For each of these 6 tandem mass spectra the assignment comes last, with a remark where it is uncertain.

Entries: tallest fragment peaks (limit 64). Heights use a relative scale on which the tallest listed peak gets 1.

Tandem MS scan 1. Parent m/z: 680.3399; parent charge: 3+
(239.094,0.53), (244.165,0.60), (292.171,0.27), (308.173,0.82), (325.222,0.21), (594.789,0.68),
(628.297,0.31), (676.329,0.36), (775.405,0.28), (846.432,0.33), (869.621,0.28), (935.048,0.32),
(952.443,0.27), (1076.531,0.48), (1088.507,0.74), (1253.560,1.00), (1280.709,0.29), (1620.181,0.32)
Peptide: KYEAEAATVTEAVNGDRSK [high]
PTMs: none
Precursor error: +0.6 ppm
Matched intensity: 21%
Order not fixed by the main ion series: K1-Y2, E3-V9, T10-E11, N14-K19
Ion assignments: 292.171 -> b2, 676.329 -> y6, 775.405 -> y7, 846.432 -> y8, 1076.531 -> y10

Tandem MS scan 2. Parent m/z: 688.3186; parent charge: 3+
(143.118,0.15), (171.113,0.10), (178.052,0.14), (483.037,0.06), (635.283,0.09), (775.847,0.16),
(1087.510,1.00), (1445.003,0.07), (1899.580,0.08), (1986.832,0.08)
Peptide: GLENVADNYPNSDEGKNAR [low]
Ion assignments: 143.118 -> a2, 171.113 -> b2, 775.847 -> y14(2+), 1087.510 -> y10

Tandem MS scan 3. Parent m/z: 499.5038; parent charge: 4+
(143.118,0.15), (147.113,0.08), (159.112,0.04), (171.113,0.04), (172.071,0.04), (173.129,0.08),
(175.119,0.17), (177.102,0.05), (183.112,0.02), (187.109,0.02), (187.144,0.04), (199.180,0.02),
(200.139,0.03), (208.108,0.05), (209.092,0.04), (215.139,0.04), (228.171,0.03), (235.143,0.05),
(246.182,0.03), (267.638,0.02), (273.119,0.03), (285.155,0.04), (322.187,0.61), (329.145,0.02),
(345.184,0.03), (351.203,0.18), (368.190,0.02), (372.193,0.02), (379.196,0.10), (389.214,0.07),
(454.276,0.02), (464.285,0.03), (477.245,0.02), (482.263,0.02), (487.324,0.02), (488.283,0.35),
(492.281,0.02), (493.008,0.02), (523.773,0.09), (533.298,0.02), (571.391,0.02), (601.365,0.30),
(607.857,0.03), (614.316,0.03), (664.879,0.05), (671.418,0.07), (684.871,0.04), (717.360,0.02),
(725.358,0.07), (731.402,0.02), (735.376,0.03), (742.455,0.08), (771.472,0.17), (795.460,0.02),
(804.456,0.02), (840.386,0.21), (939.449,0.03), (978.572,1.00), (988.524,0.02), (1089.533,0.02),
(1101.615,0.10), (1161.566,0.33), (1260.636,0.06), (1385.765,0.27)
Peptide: VKYENTVDNERIPDFR [high]
PTMs: none
Precursor error: +0.2 ppm
Matched intensity: 24%
Order not fixed by the main ion series: V1-K2, Y3-T6, N9-I12, P13-D14
Ion assignments: 175.119 -> y1, 228.171 -> b2, 267.638 -> y4(2+), 322.187 -> y2, 329.145 -> int(VDN), 368.190 -> b6(2+), 523.773 -> y8(2+), 717.360 -> b6-H2O, 735.376 -> b6, 1161.566 -> y9, 1260.636 -> y10

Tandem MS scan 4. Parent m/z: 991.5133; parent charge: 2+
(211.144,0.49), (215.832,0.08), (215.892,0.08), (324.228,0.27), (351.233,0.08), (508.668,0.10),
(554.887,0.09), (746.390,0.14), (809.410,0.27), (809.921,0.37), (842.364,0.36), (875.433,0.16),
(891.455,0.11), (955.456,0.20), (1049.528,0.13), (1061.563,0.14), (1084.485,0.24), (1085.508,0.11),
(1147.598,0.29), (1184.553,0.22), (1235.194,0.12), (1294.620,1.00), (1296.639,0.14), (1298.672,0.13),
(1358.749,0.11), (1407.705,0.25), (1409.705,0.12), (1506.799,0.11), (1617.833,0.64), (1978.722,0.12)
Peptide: SLYPIIGTNFEGLNTWR isolated at M+1 [high]
PTMs: none
Matched intensity: 41%
Order not fixed by the main ion series: S1-Y3, P4-I5, G7-F10, G12-R17
Ion assignments: 324.228 -> int(PII), 746.390 -> y6, 809.410 -> y14(2+), 875.433 -> y7, 1294.620 -> y11, 1407.705 -> y12, 1617.833 -> y14

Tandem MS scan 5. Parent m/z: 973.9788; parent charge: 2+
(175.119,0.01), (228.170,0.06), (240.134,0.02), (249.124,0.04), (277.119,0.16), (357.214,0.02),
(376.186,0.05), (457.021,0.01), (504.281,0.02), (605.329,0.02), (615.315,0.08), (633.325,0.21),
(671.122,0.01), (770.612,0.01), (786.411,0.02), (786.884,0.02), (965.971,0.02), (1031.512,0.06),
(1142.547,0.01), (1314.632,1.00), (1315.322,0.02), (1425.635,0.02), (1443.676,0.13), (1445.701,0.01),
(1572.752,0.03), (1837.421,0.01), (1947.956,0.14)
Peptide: FEVKEPGEGSTAYTYIR [high]
PTMs: none
Precursor error: +0.5 ppm
Matched intensity: 86%
Order not fixed by the main ion series: F1-E2, P6-E8, G9-T11, A12-I16
Ion assignments: 175.119 -> y1, 228.170 -> int(VK), 249.124 -> a2, 277.119 -> b2, 357.214 -> int(EVK), 376.186 -> b3, 504.281 -> b4, 605.329 -> a5, 615.315 -> b5-H2O, 633.325 -> b5, 786.411 -> y6, 1031.512 -> y9, 1142.547 -> y10-H2O, 1314.632 -> y12, 1443.676 -> y13

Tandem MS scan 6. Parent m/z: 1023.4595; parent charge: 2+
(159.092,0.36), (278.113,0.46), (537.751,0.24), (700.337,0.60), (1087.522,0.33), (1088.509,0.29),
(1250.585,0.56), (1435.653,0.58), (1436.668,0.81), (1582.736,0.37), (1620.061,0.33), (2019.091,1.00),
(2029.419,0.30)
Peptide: YNWFGQYTTNAGPGGEAGR [high]
PTMs: none
Precursor error: +0.8 ppm
Matched intensity: 65%
Order not fixed by the main ion series: Y1-N2, G5-Q6, T8-A11, G12-R19
Ion assignments: 159.092 -> immonium W, 278.113 -> b2, 700.337 -> y8, 1087.522 -> y12, 1250.585 -> y13, 1435.653 -> y15, 1436.668 -> y15 13C, 1582.736 -> y16

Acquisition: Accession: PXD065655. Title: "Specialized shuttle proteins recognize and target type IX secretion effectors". Sample from Flavobacterium johnsoniae. The study asks which PorP/SprF-like shuttle proteins recognize Type B C-terminal domains (CTDs) of type IX secretion substrates in Flavobacterium johnsoniae. Strains producing sfGFP fused to various CTDs, or periplasmic sfGFP as a control, were cross-linked and anti-GFP pull-downs were analysed by label-free quantitative proteomics, with three biological replicates each injected three times. Peptides were produced with trypsin as the protease. Instrument | Q Exactive Plus. Fragment m/z values are singly charged equivalents where a charge could be assigned, and as recorded otherwise.